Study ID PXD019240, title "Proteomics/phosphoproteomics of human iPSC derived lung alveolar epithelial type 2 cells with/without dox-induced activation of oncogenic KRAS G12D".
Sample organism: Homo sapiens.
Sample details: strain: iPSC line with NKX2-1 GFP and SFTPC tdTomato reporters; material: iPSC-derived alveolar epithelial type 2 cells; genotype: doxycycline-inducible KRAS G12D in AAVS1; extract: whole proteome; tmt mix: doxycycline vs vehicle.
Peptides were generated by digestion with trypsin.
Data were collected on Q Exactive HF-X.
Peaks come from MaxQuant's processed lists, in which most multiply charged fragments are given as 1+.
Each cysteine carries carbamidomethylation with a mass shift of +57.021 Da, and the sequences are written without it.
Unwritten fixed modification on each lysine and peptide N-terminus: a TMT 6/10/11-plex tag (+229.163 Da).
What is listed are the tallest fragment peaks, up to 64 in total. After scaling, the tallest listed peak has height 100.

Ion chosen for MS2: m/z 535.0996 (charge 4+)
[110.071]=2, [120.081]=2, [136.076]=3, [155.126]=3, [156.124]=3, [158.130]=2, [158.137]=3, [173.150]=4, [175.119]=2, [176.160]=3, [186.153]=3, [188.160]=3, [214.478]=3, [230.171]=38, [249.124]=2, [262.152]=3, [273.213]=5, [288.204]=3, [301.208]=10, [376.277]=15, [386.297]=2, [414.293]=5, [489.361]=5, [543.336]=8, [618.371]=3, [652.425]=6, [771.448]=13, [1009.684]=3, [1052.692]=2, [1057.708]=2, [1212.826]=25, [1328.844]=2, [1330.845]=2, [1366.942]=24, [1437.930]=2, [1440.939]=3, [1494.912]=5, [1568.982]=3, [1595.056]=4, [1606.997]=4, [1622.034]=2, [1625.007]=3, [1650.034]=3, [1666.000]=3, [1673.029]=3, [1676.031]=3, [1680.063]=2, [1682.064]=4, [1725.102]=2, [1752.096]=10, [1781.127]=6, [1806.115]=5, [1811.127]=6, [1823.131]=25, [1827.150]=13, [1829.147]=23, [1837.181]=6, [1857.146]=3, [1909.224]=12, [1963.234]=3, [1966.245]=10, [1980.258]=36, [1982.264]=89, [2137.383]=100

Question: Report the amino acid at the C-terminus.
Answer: K, lysine.

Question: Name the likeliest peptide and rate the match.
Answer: AIELDKKYIK - confident, 99%

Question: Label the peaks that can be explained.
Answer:
* 136.08 = immonium Y
* 230.17 = tag ion
* 273.21 = a(1)+
* 301.21 = b(1)+
* 376.28 = y(1)+
* 386.30 = a(2)+
* 414.29 = b(2)+
* 489.36 = y(2)+
* 543.34 = b(3)+
* 652.43 = y(3)+
* 771.45 = b(5)+
* 1009.68 = y(4)+
* 1366.94 = y(5)+
* 1595.06 = y(7)+
* 1837.18 = y(9)+
* 2137.38 = precursor+

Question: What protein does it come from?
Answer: Serine/threonine-protein phosphatase 5 (PPP5C, P53041), residues 88 to 97.

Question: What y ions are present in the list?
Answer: y1, y2, y3, y4, y5, y7 and y9.

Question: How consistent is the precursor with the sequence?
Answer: From the calculated m/z, 535.0996, an error of 0.0 ppm follows.

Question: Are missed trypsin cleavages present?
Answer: 2, on the C-terminal side of K6 and K7.